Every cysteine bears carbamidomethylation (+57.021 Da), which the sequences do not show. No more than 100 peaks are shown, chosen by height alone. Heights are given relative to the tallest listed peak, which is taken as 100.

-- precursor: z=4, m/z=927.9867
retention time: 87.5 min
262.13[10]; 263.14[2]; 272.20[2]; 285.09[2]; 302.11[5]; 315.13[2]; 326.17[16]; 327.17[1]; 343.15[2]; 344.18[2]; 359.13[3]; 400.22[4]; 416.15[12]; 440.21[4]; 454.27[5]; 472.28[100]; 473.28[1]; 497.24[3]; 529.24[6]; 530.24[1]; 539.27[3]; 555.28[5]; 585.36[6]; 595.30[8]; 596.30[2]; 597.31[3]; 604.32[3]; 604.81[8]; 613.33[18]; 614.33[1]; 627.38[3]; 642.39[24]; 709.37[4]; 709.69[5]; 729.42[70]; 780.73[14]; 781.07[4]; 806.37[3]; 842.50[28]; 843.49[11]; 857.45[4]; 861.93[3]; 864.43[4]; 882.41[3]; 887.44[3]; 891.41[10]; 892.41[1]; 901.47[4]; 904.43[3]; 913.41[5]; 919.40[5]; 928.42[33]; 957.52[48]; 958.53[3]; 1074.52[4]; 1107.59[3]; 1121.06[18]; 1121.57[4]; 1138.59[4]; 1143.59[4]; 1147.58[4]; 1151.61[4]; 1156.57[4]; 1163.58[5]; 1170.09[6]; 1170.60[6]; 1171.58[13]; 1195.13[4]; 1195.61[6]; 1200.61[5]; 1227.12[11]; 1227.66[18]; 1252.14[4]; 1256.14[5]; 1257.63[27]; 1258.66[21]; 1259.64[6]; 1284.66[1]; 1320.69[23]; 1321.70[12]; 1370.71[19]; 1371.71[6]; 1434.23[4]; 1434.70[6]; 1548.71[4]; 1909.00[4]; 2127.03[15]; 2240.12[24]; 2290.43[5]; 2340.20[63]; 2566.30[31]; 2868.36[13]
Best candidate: GKDVNVPFHNVLPM(ox)VHPNDLVIGGWDISGLPLDK
Estimated confidence: confident, 99%
Lower-ranked matches: -
Elemental formula: C169H262N44O48S
Calculated monoisotopic mass: 3707.9134 Da
Mass error: +1.2 ppm
Cleavages seen: 19 of 33
Organism: Sordaria macrospora
Neutral mass: 3707.918 Da
Order not fixed by the main ion series: G1-V4, N5-V6, P7-F8, H9-V11, M14-H16, P17-D19, P31-K34
Fragment ions: y4 472.28, y5 585.36, y6 642.39, y7 729.42, y8 842.50, y9 957.52, y10 1143.59, y11 1200.61, y12 1257.63, y13 1370.71, y18 1909.00, y22++ 1195.13, b4 400.22, b6 613.33, b8 857.45, b11++ 604.32, b12 1320.69, b13++ 709.37, b19 2127.03, b19+++ 709.69, b20 2240.12, b21++ 1170.09, b24 2566.30, b26++ 1434.23, y4-H2O 454.27, b5-NH3 497.24, b11-H2O++ 595.30, int(WD) 302.11, int(PLD) 326.17, int(GWD) 359.13, int(GGWD) 416.15, int(PNDL) 440.21, int(PLD) iso1 327.17, y4 iso1 473.28, b6 iso1 614.33, y9 iso1 958.53, b21++ iso1 1170.60, y13 iso1 1371.71

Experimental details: The material is from Sordaria macrospora. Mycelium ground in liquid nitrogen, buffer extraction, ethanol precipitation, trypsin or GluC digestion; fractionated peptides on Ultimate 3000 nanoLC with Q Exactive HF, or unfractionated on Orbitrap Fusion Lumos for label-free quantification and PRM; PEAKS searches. Experimental condition: strain: R19027 (wild type); genotype: wild type; genome: PRJNA391581; material: mycelium; time: 7 days; medium: BMM liquid medium; method: trypsin digestion, pH 8. Proteins were digested with trypsin.